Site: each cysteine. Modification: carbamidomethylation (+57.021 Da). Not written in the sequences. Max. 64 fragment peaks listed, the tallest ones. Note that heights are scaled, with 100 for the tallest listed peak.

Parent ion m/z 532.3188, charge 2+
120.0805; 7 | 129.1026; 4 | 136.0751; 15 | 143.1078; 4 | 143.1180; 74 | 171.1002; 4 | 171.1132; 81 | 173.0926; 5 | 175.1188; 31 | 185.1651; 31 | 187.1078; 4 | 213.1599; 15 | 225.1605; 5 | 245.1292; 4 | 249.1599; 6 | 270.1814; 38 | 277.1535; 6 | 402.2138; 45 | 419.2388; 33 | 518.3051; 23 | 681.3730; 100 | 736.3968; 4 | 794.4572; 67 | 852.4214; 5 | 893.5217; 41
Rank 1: AVVIYVPFR [secure, 99%]
Matched intensity: 95%
Observed mass: 1062.623 Da
Peaks accounted for: y5 681.3730 | b2 171.1132 | a2 143.1180 | y6 794.4572 | y3-NH3 402.2138 | y7 893.5217 | b3 270.1814 | y3 419.2388 | int VI-CO 185.1651 | y1 175.1188 | y4 518.3051 | imm. Y 136.0751 | int VI 213.1599 | imm. F 120.0805 | int IY 277.1535 | int IY-CO 249.1599 | int PF 245.1292

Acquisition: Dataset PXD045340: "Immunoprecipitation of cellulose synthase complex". The sample originates from Arabidopsis thaliana. The sample: material: seedlings; genotype: expressing LTi6b-GFP; treatment: control bait LTi6b-GFP; time: 10 days old; extract: GFP-Trap immunoprecipitation, on-bead trypsin digest. The digestion used trypsin. MS2 spectra: HCD, acquired on Q Exactive.